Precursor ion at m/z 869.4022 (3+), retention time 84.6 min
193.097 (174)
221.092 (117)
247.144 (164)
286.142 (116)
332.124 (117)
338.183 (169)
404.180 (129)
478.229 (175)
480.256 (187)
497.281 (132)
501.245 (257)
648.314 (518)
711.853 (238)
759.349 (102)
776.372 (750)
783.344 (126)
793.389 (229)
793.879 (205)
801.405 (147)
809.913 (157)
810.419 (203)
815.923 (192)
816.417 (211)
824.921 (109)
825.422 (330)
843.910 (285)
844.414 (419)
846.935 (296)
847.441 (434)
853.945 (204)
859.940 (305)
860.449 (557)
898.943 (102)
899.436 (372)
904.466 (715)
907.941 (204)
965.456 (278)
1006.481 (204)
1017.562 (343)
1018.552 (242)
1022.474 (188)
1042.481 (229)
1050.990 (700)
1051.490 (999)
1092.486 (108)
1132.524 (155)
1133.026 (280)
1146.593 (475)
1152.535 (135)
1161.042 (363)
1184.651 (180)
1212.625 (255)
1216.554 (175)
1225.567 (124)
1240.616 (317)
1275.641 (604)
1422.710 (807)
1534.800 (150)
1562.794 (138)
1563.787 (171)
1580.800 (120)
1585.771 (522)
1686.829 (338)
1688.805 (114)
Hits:
- GVEGYGNDQTYFEEIKQFYYR, probability 0.99
Chemical formula: C120H164N28O38
Error: +3.3 ppm
Share of listed intensity explained: 64%
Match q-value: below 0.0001
From protein: Transcription elongation factor SPT6 (SUPT6H, Q7KZ85)
Fragment ions:
| m/z | ion |
|---|---|
| 338.183 | y2+ |
| 501.245 | y3+ |
| 648.314 | y4+ |
| 776.372 | y5+ |
| 904.466 | y6+ |
| 1017.562 | y7+ |
| 1146.593 | y8+ |
| 1275.641 | y9+ |
| 1422.710 | y10+ |
| 711.853 | y10++ |
| 1585.771 | y11+ |
| 793.389 | y11++ |
| 1686.829 | y12+ |
| 843.910 | y12++ |
| 907.941 | y13++ |
| 965.456 | y14++ |
| 1022.474 | y15++ |
| 1050.990 | y16++ |
| 1132.524 | y17++ |
| 1161.042 | y18++ |
| 1225.567 | y19++ |
| 286.142 | b3+ |
| 1216.554 | b20++ |
| 759.349 | y5-NH3+ |
| 898.943 | y13-H2O++ |
| 899.436 | y13-NH3++ |
| 1042.481 | y16-NH3++ |
| 1152.535 | y18-NH3++ |
| 193.097 | internal-GY-CO |
| 221.092 | internal-GY |
| 844.414 | y12++ isotope |
| 1051.490 | y16++ isotope |
| 1133.026 | y17++ isotope |

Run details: Origin (species): Homo sapiens. Digested with trypsin. Note that the data were acquired on Q Exactive HF with HCD fragmentation.